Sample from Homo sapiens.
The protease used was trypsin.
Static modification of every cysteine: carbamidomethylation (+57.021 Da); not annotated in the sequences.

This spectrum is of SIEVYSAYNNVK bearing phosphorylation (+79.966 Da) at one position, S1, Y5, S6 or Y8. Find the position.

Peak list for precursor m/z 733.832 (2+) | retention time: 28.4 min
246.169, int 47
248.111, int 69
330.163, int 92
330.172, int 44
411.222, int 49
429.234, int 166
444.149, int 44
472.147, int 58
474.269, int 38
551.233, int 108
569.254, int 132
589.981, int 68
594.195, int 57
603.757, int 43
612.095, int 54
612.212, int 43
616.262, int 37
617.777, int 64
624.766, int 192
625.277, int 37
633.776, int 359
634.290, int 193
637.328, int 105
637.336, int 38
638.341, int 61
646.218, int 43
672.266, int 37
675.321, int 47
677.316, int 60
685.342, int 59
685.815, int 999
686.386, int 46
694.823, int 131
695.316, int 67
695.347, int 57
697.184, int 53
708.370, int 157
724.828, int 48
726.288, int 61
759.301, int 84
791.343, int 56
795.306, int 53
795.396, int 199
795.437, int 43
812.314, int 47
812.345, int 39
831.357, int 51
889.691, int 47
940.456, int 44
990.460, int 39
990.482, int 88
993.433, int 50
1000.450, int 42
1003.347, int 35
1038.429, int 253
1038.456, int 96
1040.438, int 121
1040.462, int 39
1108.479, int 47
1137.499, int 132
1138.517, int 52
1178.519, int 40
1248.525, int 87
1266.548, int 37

Y5 carries the modification: SIEVY[Phospho]SAYNNVK. The site that agrees with b5 at 672.266 and y7 at 795.396 is Y5 and not S6. What is seen for y5 at 637.328, y6 at 708.370 and y7 at 795.396 fits Y5 and does not fit Y8. The ion evidence from b4 at 429.234, y10 2+ at 633.776 and y8 at 1038.429 matches a modified Y5 and not a modification on S1.

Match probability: 99%
Matched peaks: b3 330.16, b4-H2O 411.22, b4 429.23, internal EVY[Phospho] 472.15, y4 474.27, y9 2+ 569.25, y10-H2O 2+ 624.77, y10 2+ 633.78, y5 637.33, b5 672.27, y6 708.37, p-H2O 2+ 724.83, b6 759.30, y7 795.40, b7-H2O 812.31, y8 1038.43, y9 1137.50, y10-H2O 1248.53, y10 1266.55